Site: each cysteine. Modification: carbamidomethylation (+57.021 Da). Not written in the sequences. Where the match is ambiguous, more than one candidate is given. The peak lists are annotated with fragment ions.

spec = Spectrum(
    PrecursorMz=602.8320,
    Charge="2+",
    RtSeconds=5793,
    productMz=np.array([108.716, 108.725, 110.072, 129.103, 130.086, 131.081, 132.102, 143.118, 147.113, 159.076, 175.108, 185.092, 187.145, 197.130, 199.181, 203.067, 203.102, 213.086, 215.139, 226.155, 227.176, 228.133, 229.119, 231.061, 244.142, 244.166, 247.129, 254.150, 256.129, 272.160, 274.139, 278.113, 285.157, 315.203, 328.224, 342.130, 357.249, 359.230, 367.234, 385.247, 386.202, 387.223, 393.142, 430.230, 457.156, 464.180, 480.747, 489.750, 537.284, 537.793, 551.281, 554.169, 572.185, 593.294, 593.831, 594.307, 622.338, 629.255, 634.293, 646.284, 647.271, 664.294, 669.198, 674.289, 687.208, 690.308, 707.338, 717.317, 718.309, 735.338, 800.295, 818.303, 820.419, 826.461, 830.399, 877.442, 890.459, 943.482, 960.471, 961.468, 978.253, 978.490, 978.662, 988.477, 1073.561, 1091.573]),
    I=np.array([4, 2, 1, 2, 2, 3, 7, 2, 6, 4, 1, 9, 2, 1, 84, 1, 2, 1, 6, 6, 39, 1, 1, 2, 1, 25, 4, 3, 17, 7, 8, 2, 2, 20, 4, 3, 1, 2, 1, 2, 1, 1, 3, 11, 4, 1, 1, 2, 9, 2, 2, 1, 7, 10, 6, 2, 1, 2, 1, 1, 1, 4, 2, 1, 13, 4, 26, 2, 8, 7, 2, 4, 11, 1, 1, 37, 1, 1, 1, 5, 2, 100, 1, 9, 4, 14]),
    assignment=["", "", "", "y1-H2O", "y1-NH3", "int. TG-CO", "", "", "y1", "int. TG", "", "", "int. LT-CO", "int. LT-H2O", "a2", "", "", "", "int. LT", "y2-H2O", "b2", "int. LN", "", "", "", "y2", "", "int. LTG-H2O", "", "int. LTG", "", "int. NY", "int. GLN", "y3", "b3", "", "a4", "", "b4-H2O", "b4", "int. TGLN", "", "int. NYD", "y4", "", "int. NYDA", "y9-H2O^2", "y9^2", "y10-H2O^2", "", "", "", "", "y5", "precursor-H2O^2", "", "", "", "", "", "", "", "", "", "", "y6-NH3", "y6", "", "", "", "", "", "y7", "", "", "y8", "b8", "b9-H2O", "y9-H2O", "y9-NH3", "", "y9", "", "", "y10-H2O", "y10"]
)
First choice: ILTGLNYDAPK (very high)
PTMs: none | Elemental formula: C55H89N13O17 | Precursor mass error: -0.4 ppm | Explained intensity: 76% | Bonds covered: 10 of 10 | Protein match: Sterol-4-alpha-carboxylate 3-dehydrogenase, decarboxylating (NSDHL, A0A8V0YP23) | Location: 254-264 | Taxon: Gallus gallus | Order not fixed by the main ion series: none

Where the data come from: Experimental condition: organism: Gallus gallus; fraction: high-pH fraction 7. Cleaved with trypsin. Instrument and fragmentation method: Q Exactive, HCD.